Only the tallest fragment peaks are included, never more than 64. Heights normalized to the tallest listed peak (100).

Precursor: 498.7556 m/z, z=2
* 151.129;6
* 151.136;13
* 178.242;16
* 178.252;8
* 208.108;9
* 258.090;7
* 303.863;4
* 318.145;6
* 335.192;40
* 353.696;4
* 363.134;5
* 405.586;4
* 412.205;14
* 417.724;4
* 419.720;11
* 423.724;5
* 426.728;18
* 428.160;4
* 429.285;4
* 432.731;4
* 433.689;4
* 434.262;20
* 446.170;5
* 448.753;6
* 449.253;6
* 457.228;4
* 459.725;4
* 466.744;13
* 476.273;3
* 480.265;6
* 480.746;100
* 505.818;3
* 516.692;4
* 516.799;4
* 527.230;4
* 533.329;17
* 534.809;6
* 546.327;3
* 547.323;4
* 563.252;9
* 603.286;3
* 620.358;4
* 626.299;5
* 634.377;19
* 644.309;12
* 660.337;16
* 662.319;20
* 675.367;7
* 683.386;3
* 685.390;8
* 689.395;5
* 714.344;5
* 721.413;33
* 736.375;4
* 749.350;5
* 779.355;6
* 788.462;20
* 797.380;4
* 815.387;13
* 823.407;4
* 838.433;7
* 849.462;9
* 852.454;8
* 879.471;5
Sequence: GSMSTVVSTK (prob. 99%)
Elemental formula: C40H73N11O16S; Calculated monoisotopic mass: 995.4957 Da; Precursor error: +0.9 ppm; Intensity explained: 35%; Bonds covered: 7 of 9; Protein: Rapamycin-insensitive companion of mTOR (RICTOR, Q6R327); Residues: 1253-1262; Precursor neutral mass: 995.497 Da
Fragment assignments:
* 151.129;6 ?
* 151.136;13 ?
* 178.242;16 ?
* 178.252;8 ?
* 208.108;9 ?
* 258.090;7 b3-18
* 303.863;4 ?
* 318.145;6 ?
* 335.192;40 y3
* 353.696;4 ?
* 363.134;5 b4
* 405.586;4 ?
* 412.205;14 ?
* 417.724;4 y8-18^2
* 419.720;11 ?
* 423.724;5 ?
* 426.728;18 y8^2
* 428.160;4 ?
* 429.285;4 ?
* 432.731;4 ?
* 433.689;4 ?
* 434.262;20 y4
* 446.170;5 b5-18
* 448.753;6 ?
* 449.253;6 ?
* 457.228;4 ?
* 459.725;4 ?
* 466.744;13 ?
* 476.273;3 ?
* 480.265;6 ?
* 480.746;100 ?
* 505.818;3 ?
* 516.692;4 ?
* 516.799;4 ?
* 527.230;4 ?
* 533.329;17 y5
* 534.809;6 ?
* 546.327;3 ?
* 547.323;4 ?
* 563.252;9 b6
* 603.286;3 ?
* 620.358;4 ?
* 626.299;5 ?
* 634.377;19 y6
* 644.309;12 b7-18
* 660.337;16 ?
* 662.319;20 b7
* 675.367;7 ?
* 683.386;3 ?
* 685.390;8 ?
* 689.395;5 ?
* 714.344;5 ?
* 721.413;33 y7
* 736.375;4 ?
* 749.350;5 b8
* 779.355;6 ?
* 788.462;20 ?
* 797.380;4 ?
* 815.387;13 ?
* 823.407;4 ?
* 838.433;7 ?
* 849.462;9 ?
* 852.454;8 y8
* 879.471;5 ?

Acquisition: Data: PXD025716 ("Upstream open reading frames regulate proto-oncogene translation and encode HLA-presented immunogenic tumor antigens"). Material from Homo sapiens was analysed. Conditions of this sample: material: CD34-enriched hematopoietic progenitor cells from mobilized blood; clinical group: benign (no hematological malignancy); extract: HLA class I peptides (W6/32 immunoaffinity); method: nano-LC-MS/MS, Orbitrap Fusion Lumos, CID, positive. The samples were not digested with a protease. Fragmentation mode: CID.